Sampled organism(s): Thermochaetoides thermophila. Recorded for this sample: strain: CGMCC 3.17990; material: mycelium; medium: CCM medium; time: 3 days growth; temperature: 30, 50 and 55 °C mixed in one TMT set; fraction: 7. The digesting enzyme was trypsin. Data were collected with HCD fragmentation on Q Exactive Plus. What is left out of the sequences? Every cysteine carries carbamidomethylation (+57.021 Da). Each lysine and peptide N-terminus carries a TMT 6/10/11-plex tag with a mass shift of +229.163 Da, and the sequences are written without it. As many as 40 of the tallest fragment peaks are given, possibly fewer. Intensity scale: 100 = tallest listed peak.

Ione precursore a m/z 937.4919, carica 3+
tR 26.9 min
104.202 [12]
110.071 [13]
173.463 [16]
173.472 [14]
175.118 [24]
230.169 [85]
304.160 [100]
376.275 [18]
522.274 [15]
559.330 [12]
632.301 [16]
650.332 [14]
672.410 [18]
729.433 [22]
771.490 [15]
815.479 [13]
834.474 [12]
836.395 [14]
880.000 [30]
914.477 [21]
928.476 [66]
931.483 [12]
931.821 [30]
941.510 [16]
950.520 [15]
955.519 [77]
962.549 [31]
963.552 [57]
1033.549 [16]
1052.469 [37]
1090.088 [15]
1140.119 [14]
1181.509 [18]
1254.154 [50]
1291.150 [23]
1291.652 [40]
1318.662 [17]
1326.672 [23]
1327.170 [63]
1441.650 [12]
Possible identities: unknown
Observed mass: 2809.454 Da